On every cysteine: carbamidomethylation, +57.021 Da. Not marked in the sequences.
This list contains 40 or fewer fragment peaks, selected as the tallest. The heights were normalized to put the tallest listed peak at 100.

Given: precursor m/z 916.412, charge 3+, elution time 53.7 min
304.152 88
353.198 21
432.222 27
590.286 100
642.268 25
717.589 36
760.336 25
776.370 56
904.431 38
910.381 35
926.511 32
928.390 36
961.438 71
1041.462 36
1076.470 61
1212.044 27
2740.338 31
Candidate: FNAHGDANTIVCNSK(ac)DGGAWGTEQR (0.90)
Modified residues: acetylation on K15; Stretches of unproven order: F1-D6, A7-T9, V11-K15, G18-A19, G21-T22, E23-R25
Ion assignments: y3 432.22; y5 590.29; b6 642.27; y6 776.37; y8 904.43; b9-H2O 910.38; b9 928.39; y9 961.44; b10 1041.46; y10 1076.47

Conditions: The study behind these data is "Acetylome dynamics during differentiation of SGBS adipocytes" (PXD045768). Species sampled: Homo sapiens. Experimental condition: strain: SGBS; material: differentiating adipocytes (cells); treatment: adipogenic differentiation; extract: acetyl-lysine immunoaffinity enriched peptides. Cleavage enzyme: trypsin. The measurements were made on Q Exactive HF.